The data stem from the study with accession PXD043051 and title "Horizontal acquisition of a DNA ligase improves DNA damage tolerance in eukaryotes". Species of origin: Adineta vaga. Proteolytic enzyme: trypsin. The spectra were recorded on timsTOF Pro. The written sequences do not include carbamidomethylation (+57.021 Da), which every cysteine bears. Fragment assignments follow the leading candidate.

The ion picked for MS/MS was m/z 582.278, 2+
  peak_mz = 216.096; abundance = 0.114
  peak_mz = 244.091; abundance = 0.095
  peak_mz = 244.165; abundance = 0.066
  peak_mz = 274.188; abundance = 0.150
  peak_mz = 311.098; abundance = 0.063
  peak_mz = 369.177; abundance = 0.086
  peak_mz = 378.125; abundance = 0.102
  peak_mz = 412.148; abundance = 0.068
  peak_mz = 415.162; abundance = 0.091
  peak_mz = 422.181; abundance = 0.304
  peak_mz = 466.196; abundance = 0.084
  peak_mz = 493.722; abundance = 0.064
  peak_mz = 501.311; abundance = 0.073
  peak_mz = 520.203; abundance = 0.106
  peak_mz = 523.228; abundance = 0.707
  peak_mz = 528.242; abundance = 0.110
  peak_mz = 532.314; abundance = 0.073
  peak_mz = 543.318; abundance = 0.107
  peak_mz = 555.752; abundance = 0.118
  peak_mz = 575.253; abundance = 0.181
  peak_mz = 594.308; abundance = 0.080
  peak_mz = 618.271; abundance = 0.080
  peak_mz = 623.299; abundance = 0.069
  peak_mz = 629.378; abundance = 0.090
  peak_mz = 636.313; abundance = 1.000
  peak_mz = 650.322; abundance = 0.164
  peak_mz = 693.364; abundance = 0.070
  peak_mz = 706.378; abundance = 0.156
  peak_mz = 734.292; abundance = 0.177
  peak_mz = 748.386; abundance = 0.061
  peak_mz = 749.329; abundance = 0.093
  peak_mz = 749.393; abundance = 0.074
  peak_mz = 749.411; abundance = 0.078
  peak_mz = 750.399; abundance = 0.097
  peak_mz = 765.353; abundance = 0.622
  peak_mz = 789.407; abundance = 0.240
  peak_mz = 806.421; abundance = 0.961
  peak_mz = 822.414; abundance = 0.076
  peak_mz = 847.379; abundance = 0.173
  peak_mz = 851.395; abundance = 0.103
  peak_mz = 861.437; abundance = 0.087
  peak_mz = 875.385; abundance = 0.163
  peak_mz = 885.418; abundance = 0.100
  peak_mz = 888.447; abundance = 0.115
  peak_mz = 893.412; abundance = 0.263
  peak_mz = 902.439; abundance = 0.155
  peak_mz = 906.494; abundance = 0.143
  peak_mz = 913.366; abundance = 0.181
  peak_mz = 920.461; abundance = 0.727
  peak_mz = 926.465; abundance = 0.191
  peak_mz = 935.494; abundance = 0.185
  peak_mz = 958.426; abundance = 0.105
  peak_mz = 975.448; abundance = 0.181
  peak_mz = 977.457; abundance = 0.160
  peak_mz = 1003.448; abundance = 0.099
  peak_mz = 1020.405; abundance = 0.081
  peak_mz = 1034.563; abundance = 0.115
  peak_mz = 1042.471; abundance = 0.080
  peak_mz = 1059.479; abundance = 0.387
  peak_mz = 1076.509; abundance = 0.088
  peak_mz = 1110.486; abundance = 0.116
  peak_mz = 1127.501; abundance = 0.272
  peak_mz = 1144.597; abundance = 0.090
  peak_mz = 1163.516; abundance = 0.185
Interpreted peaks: 216.096: a2, 244.091: b2, 415.162: b4, 422.181: y3, 523.228: y4, 528.242: b5, 636.313: y5, 749.393: y6, 806.421: y7, 902.439: y8-H2O, 920.461: y8
Hits:
  NENGLLTCSR | very strong
PTMs: only the fixed ones; Matched intensity: 38%; Bonds covered: 6 of 9; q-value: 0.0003; Measured neutral mass: 1162.541 Da